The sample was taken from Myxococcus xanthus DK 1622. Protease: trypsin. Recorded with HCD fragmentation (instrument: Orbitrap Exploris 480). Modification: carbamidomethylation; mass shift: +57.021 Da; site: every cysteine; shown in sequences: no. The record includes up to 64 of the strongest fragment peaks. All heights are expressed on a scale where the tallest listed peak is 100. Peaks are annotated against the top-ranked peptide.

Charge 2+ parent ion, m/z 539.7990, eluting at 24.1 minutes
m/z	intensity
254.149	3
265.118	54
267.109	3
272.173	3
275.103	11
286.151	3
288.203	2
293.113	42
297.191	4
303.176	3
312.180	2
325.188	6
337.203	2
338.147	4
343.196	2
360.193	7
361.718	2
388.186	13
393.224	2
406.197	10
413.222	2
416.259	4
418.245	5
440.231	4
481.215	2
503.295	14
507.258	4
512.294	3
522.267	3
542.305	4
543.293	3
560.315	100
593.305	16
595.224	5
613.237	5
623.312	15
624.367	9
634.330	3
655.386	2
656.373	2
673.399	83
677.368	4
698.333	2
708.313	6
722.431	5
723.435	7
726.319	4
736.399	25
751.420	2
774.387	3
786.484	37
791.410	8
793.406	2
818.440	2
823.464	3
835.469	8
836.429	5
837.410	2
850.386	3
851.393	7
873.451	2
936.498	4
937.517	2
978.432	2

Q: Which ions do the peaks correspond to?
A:
y2 +QR: 303.18
y3 +L: 416.26
y4 +S: 503.30
y5 +G: 560.32
y6 +L: 673.40
y6++: 337.20
y7 +I: 786.48
b2 +EY: 293.11
b3 +I: 406.20
y2-NH3: 286.15
y5-H2O: 542.31
y5-NH3: 543.29
y6-H2O: 655.39
y6-NH3: 656.37
b2-H2O: 275.10
b3-H2O: 388.19
a2: 265.12

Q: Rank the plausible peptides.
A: EYILGSLQR
Confidence in the match: 99%
Likely co-fragmented peptide: EHAMGSIVNGLCLSK [z=3] - b2 267.11, b3 338.15, y4 507.26, b6 613.24, y6 677.37, y7 791.41